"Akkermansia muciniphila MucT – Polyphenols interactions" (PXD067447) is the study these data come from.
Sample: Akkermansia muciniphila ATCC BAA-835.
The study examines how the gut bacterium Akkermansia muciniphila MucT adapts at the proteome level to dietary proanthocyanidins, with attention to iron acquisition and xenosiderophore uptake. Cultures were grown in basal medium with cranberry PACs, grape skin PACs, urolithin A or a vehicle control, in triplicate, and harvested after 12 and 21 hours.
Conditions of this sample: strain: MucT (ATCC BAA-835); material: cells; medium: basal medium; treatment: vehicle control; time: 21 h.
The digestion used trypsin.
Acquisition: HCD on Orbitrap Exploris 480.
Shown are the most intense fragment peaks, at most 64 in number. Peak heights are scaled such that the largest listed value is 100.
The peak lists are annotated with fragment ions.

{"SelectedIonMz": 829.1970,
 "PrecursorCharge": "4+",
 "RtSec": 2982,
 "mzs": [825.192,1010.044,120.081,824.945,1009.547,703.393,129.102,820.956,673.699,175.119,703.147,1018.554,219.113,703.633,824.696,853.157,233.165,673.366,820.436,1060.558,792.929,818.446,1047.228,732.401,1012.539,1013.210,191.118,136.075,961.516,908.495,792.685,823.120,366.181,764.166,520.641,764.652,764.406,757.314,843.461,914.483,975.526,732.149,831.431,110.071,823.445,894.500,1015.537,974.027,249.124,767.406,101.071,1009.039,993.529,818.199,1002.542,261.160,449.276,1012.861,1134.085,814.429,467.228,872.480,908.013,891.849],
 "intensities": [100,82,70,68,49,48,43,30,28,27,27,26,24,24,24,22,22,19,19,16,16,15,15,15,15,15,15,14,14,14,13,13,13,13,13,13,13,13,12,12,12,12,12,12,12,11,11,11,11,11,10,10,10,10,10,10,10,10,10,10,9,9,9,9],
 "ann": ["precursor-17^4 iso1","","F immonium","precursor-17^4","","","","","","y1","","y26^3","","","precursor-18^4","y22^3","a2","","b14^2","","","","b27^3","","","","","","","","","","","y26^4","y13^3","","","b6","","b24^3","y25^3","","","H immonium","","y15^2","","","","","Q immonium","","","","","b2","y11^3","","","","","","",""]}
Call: FLEDHDVRSVLSQLDVDRVLGFVTEIRR - high, 90%
Modified residues: none
Formula: C146H237N43O45
Calculated mass: 3312.7579 Da
Precursor error: +0.3 ppm
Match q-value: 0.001
Protein match: CvpA family protein (Amuc_1898, B2UNJ6)
Position in protein: 254-281
Measured neutral mass: 3312.759 Da
Stretches of unproven order: F1-L2, D4-D6, V7-Q13, V16-D17, R18-T24, E25-R27